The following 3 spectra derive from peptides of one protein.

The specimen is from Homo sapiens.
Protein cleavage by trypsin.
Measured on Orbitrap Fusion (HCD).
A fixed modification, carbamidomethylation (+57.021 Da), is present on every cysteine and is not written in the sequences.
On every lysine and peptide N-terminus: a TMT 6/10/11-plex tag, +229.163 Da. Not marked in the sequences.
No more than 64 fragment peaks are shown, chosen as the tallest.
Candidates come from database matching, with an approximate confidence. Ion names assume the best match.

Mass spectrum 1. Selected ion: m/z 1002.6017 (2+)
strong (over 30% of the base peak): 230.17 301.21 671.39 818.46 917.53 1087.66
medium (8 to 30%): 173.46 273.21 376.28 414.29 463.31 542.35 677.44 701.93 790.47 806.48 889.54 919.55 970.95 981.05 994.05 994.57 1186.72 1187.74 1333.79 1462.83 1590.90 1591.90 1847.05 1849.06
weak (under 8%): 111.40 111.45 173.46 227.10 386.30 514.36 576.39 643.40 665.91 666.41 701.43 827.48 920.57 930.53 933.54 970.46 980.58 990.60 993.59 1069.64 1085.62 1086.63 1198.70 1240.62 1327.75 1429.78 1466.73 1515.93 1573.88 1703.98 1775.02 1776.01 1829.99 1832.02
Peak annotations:
* 376.28 = y1 +K
* 463.31 = y2 +S
* 576.39 = y3 +L
* 677.44 = y4 +T
* 806.48 = y5 +E
* 990.60 = y7 +AL
* 1087.66 = y8 +P
* 1186.72 = y9 +V
* 1333.79 = y10 +F
* 1462.83 = y11 +E
* 1590.90 = y12 +Q
* 1703.98 = y13 +I
* 301.21 = b1 +A
* 414.29 = b2 +I
* 542.35 = b3 +Q
* 671.39 = b4 +E
* 818.46 = b5 +F
* 917.53 = b6 +V
* 1085.62 = b8 +PA
* 1198.70 = b9 +L
* 1327.75 = b10 +E
* 1069.64 = y8-H2O
* 1573.88 = y12-NH3
* 273.21 = a1
* 386.30 = a2
* 514.36 = a3
* 643.40 = a4
* 790.47 = a5
* 889.54 = a6
* 993.59 = parent-H2O²⁺
* 230.17 = tag ion
* 1591.90 = y12 13C
Best match: AIQEFVPALETLSK
P(correct): 0.90

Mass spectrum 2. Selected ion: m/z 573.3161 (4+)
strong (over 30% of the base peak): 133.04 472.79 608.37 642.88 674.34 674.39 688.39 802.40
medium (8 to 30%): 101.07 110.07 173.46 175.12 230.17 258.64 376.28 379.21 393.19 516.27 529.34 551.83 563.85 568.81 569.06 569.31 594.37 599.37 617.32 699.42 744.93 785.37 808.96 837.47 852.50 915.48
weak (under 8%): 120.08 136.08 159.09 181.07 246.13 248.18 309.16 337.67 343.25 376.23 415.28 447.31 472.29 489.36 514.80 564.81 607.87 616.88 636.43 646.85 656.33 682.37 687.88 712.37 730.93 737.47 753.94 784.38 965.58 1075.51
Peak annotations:
* 175.12 = y1 +R
* 379.21 = y3 +GF
* 516.27 = y4 +H
* 258.64 = y4²⁺
* 617.32 = y5 +T
* 309.16 = y5²⁺
* 674.34 = y6 +G
* 337.67 = y6²⁺
* 802.40 = y7 +Q
* 915.48 = y8 +L
* 1075.51 = y9 +C
* 343.25 = b1 +I
* 415.28 = b3²⁺ +KE
* 472.79 = b4²⁺ +D
* 529.34 = b5²⁺ +I
* 608.37 = b7²⁺ +SA
* 688.39 = b8²⁺ +C
* 744.93 = b9²⁺ +L
* 808.96 = b10²⁺ +Q
* 837.47 = b11²⁺ +G
* 656.33 = y6-H2O
* 784.38 = y7-H2O
* 785.37 = y7-NH3
* 393.19 = y7-NH3²⁺
* 563.85 = b6-H2O²⁺
* 599.37 = b7-H2O²⁺
* 568.81 = parent-H2O⁴⁺
* 569.06 = parent-NH3⁴⁺
* 101.07 = immonium Q
* 110.07 = immonium H
* 120.08 = immonium F
* 133.04 = immonium C(cam)
* 230.17 = tag ion
* 569.31 = parent-NH3⁴⁺ 13C
Best match: IKEDISACLQGTHGFR
P(correct): 0.99

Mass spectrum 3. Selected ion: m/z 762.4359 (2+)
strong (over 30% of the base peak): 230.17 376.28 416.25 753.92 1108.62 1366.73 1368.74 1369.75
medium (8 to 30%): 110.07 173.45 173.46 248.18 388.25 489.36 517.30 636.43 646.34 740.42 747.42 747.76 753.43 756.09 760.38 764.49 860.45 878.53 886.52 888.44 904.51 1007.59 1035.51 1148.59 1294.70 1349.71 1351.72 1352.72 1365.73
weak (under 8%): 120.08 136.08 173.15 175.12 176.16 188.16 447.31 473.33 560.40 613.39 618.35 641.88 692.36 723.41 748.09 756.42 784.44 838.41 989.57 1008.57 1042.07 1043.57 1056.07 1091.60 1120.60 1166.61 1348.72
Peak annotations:
* 376.28 = y1 +K
* 489.36 = y2 +L
* 636.43 = y3 +F
* 764.49 = y4 +Q
* 878.53 = y5 +N
* 1108.62 = y7 +TE
* 416.25 = b1 +W
* 517.30 = b2 +T
* 646.34 = b3 +E
* 760.38 = b4 +N
* 888.44 = b5 +Q
* 1035.51 = b6 +F
* 1148.59 = b7 +L
* 989.57 = y6-H2O
* 1091.60 = y7-NH3
* 388.25 = a1
* 618.35 = a3
* 860.45 = a5
* 1120.60 = a7
* 753.43 = parent-H2O²⁺
* 753.92 = parent-NH3²⁺
* 120.08 = immonium F
* 230.17 = tag ion
Best match: WTENQFLK
P(correct): 0.99

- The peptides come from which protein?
  Protein FAM81B (FAM81B, Q96LP2).

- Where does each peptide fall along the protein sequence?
  IKEDISACLQGTHGFR (135-150), AIQEFVPALETLSK (244-257), WTENQFLK (316-323).

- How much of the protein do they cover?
  Sequence coverage: 38/452 residues, 8%.